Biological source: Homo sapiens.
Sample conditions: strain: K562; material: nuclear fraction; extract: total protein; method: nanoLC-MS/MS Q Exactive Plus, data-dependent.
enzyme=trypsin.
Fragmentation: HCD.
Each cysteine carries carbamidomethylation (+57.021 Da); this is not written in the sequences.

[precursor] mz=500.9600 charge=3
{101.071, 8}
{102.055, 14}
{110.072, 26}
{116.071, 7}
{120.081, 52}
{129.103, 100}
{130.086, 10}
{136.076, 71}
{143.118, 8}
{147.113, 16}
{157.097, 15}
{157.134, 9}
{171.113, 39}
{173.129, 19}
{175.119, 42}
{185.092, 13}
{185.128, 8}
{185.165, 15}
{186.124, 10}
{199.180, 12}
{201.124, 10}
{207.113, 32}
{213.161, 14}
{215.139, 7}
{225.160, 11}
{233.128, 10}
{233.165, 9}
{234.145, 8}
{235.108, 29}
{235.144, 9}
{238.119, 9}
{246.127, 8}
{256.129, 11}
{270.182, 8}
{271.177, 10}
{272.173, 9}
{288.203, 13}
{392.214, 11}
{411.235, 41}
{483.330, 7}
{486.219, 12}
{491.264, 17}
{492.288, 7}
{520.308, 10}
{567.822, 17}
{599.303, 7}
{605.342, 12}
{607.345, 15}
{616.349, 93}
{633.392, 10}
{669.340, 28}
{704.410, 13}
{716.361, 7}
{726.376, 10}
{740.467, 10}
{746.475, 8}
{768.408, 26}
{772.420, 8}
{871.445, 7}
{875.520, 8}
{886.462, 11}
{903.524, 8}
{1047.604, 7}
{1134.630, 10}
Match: IGVPSATEIIKASSK [0.99]
Elemental formula: C66H117N17O22
Calculated mass: 1499.8559 Da
Precursor mass error: +1.5 ppm
Taxon: Homo sapiens
Neutral mass: 1499.858 Da
Peaks accounted for:
mz,ion
147.113,y1
234.145,y2
392.214,y4
520.308,y5
633.392,y6
746.475,y7
875.520,y8
1047.604,y10
1134.630,y11
567.822,y11^2
616.349,y12^2
411.235,y12^3
171.113,b2
270.182,b3
129.103,y1-H2O
130.086,y1-NH3
607.345,y12-H2O^2
143.118,a2
238.119,int(PSA-H2O)
256.129,int(PSA)
486.219,int(PSATE)
599.303,int(PSATEI)
102.055,imm E